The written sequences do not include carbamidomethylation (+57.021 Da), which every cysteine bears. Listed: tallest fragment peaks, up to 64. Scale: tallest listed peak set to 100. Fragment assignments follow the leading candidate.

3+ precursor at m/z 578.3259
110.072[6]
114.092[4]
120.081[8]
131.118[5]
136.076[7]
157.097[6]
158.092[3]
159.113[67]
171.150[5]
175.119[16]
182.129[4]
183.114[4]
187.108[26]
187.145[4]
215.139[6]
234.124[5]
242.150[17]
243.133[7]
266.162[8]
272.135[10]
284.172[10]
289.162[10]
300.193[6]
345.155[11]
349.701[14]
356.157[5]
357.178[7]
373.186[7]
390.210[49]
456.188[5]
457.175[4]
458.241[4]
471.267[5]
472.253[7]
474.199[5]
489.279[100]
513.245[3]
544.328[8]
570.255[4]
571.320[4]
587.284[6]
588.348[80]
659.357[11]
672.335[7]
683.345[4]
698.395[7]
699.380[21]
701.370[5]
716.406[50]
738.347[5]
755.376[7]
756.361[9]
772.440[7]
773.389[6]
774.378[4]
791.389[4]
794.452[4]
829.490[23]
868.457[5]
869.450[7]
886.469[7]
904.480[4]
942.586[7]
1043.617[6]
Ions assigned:
ion	m/z
y(1)	175.119
y(2)	289.162
y(3)	390.210
y(4)	489.279
y(5)	588.348
y(6)	716.406
y(7)	829.490
y(9)	1043.617
b(2)	187.108
b(3)	300.193
b(7)	791.389
b(8)	904.480
y(1)-NH3	158.092
y(2)-NH3	272.135
y(3)-NH3	373.186
y(4)-H2O	471.267
y(4)-NH3	472.253
y(5)-NH3	571.320
y(6)-H2O	698.395
y(6)-NH3	699.380
y(6)-H2O(2+)	349.701
b(6)-H2O	672.335
b(7)-H2O	773.389
b(8)-H2O	886.469
a(2)	159.113
TI-CO internal	187.145
TI internal	215.139
LQ internal	242.150
LE internal	243.133
LEN internal	357.178
Imm-F	120.081
Peptide matches: {"SVLENFTILQVVTNR": "near certain"}
Elemental formula: C77H129N21O24 | Residues whose order the peaks leave open: S1-V2, E4-F6

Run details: In terms of species, the sample is from Homo sapiens. These are HCD spectra.